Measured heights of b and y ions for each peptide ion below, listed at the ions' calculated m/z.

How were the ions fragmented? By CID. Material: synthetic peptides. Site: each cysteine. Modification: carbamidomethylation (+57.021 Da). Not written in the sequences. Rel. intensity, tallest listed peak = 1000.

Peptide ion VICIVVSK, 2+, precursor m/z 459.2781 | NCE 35
818.480 <20> "y7"
771.443 <11> "b7"
705.396 <1000> "y6"
684.411 <30> "b6"
585.343 <35> "b5"
545.366 <144> "y5"
486.274 <15> "b4"
432.282 <46> "y4"
409.744 <39> "y7(2+)"
373.190 <97> "b3"
353.202 <85> "y6(2+)"
333.213 <44> "y3"
234.145 <32> "y2"
213.160 <198> "b2"
147.113 <4> "y1"

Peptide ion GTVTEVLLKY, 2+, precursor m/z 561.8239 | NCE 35
1065.619 <1> "y9"
964.571 <19> "y8"
941.567 <1000> "b9"
865.503 <56> "y7"
813.472 <634> "b8"
764.455 <29> "y6"
700.388 <171> "b7"
635.413 <43> "y5"
587.304 <477> "b6"
536.344 <45> "y4"
533.313 <23> "y9(2+)"
488.235 <107> "b5"
482.789 <29> "y8(2+)"
471.287 <824> "b9(2+)"
433.255 <3> "y7(2+)"
423.260 <91> "y3"
359.193 <38> "b4"
318.210 <2> "y5(2+)"
310.176 <141> "y2"
258.145 <10> "b3"
182.081 <345> "y1"
159.076 <1> "b2"

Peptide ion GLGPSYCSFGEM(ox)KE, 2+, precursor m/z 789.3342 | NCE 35
1430.608 <2> "b13"
1407.556 <22> "y12"
1350.534 <19> "y11"
1302.513 <29> "b12"
1253.481 <15> "y10"
1166.449 <61> "y9"
1155.478 <42> "b11"
1026.435 <15> "b10"
1003.386 <159> "y8"
969.413 <41> "b9"
843.355 <84> "y7"
822.345 <13> "b8"
760.823 <22> "y13(2+)"
756.323 <55> "y6"
735.313 <60> "b7"
715.808 <54> "b13(2+)"
704.281 <1000> "y12(2+)"
675.771 <587> "y11(2+)"
627.244 <21> "y10(2+)"
609.255 <109> "y5"
575.282 <52> "b6"
552.233 <13> "y4"
502.197 <7> "y8(2+)"
423.191 <49> "y3"
422.181 <3> "y7(2+)"
412.219 <19> "b5"
325.187 <5> "b4"
276.155 <28> "y2"
228.134 <2> "b3"

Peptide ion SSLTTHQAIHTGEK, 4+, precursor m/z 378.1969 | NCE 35
939.489 <1> "b9"
883.463 <1> "y8"
826.405 <1> "b8"
755.405 <1> "y7"
755.368 <1> "b7"
711.870 <1> "y13(2+)"
684.367 <1> "y6"
668.354 <1> "y12(2+)"
627.310 <1> "b6"
611.812 <32> "y11(2+)"
571.283 <9> "y5"
561.289 <35> "y10(2+)"
538.778 <7> "b10(2+)"
510.765 <16> "y9(2+)"
490.251 <3> "b5"
474.916 <158> "y13(3+)"
470.248 <2> "b9(2+)"
455.225 <20> "b13(3+)"
445.905 <1000> "y12(3+)"
442.235 <18> "y8(2+)"
434.225 <71> "y4"
413.706 <2> "b8(2+)"
408.211 <255> "y11(3+)"
393.204 <4> "b11(3+)"
389.203 <4> "b4"
378.206 <1> "y7(2+)"
378.188 <1> "b7(2+)"
359.521 <12> "b10(3+)"
342.687 <2> "y6(2+)"
340.846 <11> "y9(3+)"
333.177 <5> "y3"
314.158 <4> "b6(2+)"
295.159 <2> "y8(3+)"
288.155 <5> "b3"
286.145 <6> "y5(2+)"
276.155 <2> "y2"
252.473 <1> "y7(3+)"
217.616 <5> "y4(2+)"
191.099 <1> "y5(3+)"
175.071 <82> "b2"
167.092 <1> "y3(2+)"
147.113 <51> "y1"

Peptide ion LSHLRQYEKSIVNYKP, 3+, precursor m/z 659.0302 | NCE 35
1568.854 <3> "b13"
1454.811 <7> "b12"
1368.716 <1> "y11"
1355.743 <1> "b11"
1155.627 <20> "b9"
1077.594 <5> "y9"
1027.532 <67> "b8"
948.551 <14> "y8"
931.500 <136> "y15(2+)"
930.510 <1000> "b15(2+)"
898.489 <36> "b7"
866.462 <987> "b14(2+)"
820.456 <62> "y7"
819.454 <24> "y13(2+)"
784.931 <182> "b13(2+)"
762.912 <25> "y12(2+)"
735.426 <30> "b6"
733.424 <23> "y6"
727.909 <97> "b12(2+)"
684.862 <18> "y11(2+)"
678.375 <34> "b11(2+)"
621.833 <179> "b10(2+)"
620.832 <460> "y10(2+)"
607.367 <74> "b5"
578.317 <187> "b9(2+)"
539.301 <31> "y9(2+)"
521.272 <39> "y4"
514.270 <83> "b8(2+)"
474.779 <29> "y8(2+)"
451.266 <23> "b4"
449.748 <28> "b7(2+)"
407.229 <28> "y3"
368.217 <10> "b6(2+)"
367.216 <11> "y6(2+)"
338.182 <24> "b3"
304.187 <3> "b5(2+)"
261.140 <7> "y4(2+)"
244.166 <20> "y2"
226.137 <13> "b4(2+)"
201.123 <24> "b2"

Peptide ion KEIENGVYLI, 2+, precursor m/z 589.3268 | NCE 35
1049.551 <3> "y9"
1046.552 <291> "b9"
933.468 <314> "b8"
920.509 <8> "y8"
807.425 <34> "y7"
770.404 <216> "b7"
678.382 <41> "y6"
614.314 <19> "b5"
564.339 <87> "y5"
523.779 <1000> "b9(2+)"
500.271 <65> "b4"
467.237 <202> "b8(2+)"
408.249 <111> "y3"
371.229 <141> "b3"
336.172 <7> "b6(2+)"
258.145 <13> "b2"
245.186 <130> "y2"

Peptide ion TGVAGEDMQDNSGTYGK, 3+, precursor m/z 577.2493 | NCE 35
1363.543 <4> "b14"
1205.474 <11> "b12"
1118.442 <50> "b11"
1004.399 <267> "b10"
969.427 <76> "y9"
889.372 <517> "b9"
841.369 <283> "y8"
786.336 <125> "y15(2+)"
761.313 <534> "b8"
736.802 <1000> "y14(2+)"
726.342 <219> "y7"
701.283 <437> "y13(2+)"
672.772 <52> "y12(2+)"
630.273 <559> "b7"
612.299 <301> "y6"
608.251 <298> "y11(2+)"
550.737 <199> "y10(2+)"
525.267 <531> "y5"
515.246 <900> "b6"
485.217 <245> "y9(2+)"
468.245 <778> "y4"
421.188 <90> "y8(2+)"
386.203 <144> "b5"
367.198 <141> "y3"
363.674 <78> "y7(2+)"
329.182 <686> "b4"
263.137 <26> "y5(2+)"
258.145 <963> "b3"
234.626 <27> "y4(2+)"
204.134 <294> "y2"
184.102 <52> "y3(2+)"

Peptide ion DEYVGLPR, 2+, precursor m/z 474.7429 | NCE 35
774.367 <7> "b7"
704.409 <436> "y6"
677.314 <203> "b6"
564.230 <64> "b5"
541.346 <433> "y5"
507.209 <658> "b4"
442.277 <1000> "y4"
417.229 <14> "y7(2+)"
408.140 <468> "b3"
385.256 <81> "y3"
352.708 <80> "y6(2+)"
272.172 <260> "y2"
271.176 <4> "y5(2+)"
245.077 <257> "b2"
175.119 <15> "y1"

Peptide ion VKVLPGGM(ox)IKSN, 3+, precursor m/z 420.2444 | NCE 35
1031.555 <1> "y10"
932.487 <1> "y9"
911.538 <2> "b9"
819.403 <10> "y8"
798.454 <10> "b8"
722.350 <20> "y7"
665.329 <7> "y6"
651.419 <43> "b7"
608.307 <27> "y5"
594.397 <31> "b6"
580.329 <39> "y11(2+)"
563.836 <40> "b11(2+)"
537.376 <11> "b5"
520.320 <9> "b10(2+)"
516.281 <82> "y10(2+)"
466.747 <65> "y9(2+)"
461.272 <136> "y4"
456.273 <21> "b9(2+)"
440.323 <256> "b4"
410.205 <1000> "y8(2+)"
399.731 <150> "b8(2+)"
361.679 <36> "y7(2+)"
348.188 <58> "y3"
333.168 <49> "y6(2+)"
327.239 <25> "b3"
326.213 <14> "b7(2+)"
304.657 <84> "y5(2+)"
269.192 <11> "b5(2+)"
231.140 <7> "y4(2+)"
228.171 <46> "b2"
220.093 <10> "y2"
133.061 <6> "y1"

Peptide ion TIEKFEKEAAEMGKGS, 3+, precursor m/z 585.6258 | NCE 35
1464.704 <2> "b13"
1407.682 <2> "b12"
1283.594 <7> "y12"
1276.642 <6> "b11"
1147.599 <9> "b10"
1136.525 <7> "y11"
1076.562 <13> "b9"
1007.483 <20> "y10"
1005.525 <12> "b8"
879.388 <73> "y9"
876.483 <65> "b7"
827.411 <31> "y15(2+)"
825.414 <59> "b15(2+)"
796.903 <270> "b14(2+)"
770.869 <1000> "y14(2+)"
750.345 <231> "y8"
748.388 <114> "b6"
732.856 <66> "b13(2+)"
706.348 <135> "y13(2+)"
704.345 <95> "b12(2+)"
679.308 <217> "y7"
642.300 <299> "y12(2+)"
638.825 <55> "b11(2+)"
619.345 <38> "b5"
608.271 <161> "y6"
574.303 <77> "b10(2+)"
538.785 <125> "b9(2+)"
504.245 <101> "y10(2+)"
503.266 <147> "b8(2+)"
479.228 <236> "y5"
472.277 <40> "b4"
440.197 <9> "y9(2+)"
438.745 <14> "b7(2+)"
375.676 <8> "y8(2+)"
348.188 <116> "y4"
344.182 <46> "b3"
340.158 <8> "y7(2+)"
310.176 <4> "b5(2+)"
291.166 <23> "y3"
240.118 <63> "y5(2+)"
215.139 <104> "b2"